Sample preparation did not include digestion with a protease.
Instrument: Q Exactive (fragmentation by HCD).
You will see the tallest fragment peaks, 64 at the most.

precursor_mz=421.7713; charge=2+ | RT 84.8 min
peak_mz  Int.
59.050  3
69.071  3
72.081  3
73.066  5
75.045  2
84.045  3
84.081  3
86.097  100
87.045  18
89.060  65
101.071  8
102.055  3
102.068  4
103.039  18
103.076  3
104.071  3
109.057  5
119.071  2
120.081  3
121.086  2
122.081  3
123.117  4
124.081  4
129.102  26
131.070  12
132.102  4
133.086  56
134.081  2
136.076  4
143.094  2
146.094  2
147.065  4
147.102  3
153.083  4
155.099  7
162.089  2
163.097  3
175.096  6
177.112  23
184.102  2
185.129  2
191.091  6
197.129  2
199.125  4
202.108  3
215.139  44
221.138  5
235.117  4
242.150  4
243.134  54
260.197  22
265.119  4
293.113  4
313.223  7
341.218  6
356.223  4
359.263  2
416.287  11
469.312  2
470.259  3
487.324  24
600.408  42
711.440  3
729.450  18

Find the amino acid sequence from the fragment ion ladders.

From precursor m/z 421.7713 and charge 2+, the neutral mass comes to 841.528 Da.

Take water plus a proton (19.018) as the start and read the y series from the C-terminus:
y1 132.102: +113.084 = L/I
y2 260.197: +128.095 = K
y3 359.263: +99.066 = V
y4 416.287: +57.024 = G
y5 487.324: +71.037 = A
y6 600.408: +113.084 = L/I
y7 729.450: +129.042 = E
Beyond the last y ion, up to the whole peptide (MH+): 113.09 = L/I

b fragments, read from the N-terminus, starting with one proton (1.007):
b2 243.134: +242.127 = maybe E + L/I, or K + N; order not shown
b(n) 711.440: +468.306 = an unresolved gap
Mass difference, last b ion to MH+ minus H2O: 113.08 = L/I

With a calculated mass of 841.527 Da, IEIAGVKL is the matched peptide. The ladders do not distinguish L from I.

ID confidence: high, 99%
Fragment assignments:
ion	m/z
y1 +L	132.102
y2 +K	260.197
y3 +V	359.263
y4 +G	416.287
y5 +A	487.324
y6 +I	600.408
y7 +E	729.450
b2 +IE	243.134
b7	711.440
a2	215.139
internal IA	185.129
internal IAG	242.150
internal IAGV	341.218
immonium V	72.081
immonium E-H2O	84.045
immonium K-NH3	84.081
immonium L/I	86.097
immonium E	102.055